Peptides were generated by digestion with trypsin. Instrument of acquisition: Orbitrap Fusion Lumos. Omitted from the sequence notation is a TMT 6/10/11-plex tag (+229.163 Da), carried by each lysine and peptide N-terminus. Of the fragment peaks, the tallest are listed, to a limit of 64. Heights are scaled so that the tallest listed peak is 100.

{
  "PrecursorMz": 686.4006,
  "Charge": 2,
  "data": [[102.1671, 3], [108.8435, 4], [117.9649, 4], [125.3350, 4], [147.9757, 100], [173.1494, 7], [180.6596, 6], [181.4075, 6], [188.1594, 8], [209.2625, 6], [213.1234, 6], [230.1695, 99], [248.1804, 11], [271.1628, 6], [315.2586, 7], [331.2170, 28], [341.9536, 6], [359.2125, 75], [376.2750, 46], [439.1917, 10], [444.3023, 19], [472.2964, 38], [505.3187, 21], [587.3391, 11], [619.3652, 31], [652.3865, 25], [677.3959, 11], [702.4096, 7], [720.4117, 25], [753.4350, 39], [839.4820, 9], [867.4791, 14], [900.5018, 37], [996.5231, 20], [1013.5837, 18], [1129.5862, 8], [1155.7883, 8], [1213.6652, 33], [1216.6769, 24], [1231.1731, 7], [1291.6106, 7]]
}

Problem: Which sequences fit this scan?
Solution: EIFTFEK - confident

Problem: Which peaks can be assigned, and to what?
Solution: cleaved tag (230.1695), a1 (331.2170), b1 (359.2125), y1 (376.2750), a2 (444.3023), b2 (472.2964), y2 (505.3187), b3 (619.3652), y3 (652.3865), precursor-H2O^2 (677.3959), b4 (720.4117), y4 (753.4350), a5 (839.4820), b5 (867.4791), y5 (900.5018), b6 (996.5231), y6 (1013.5837)

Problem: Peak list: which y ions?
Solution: y1, y2, y3, y4, y5 and y6.

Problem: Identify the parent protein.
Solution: Erbin (ERBIN, A0A8P0P945), residues 124 to 130.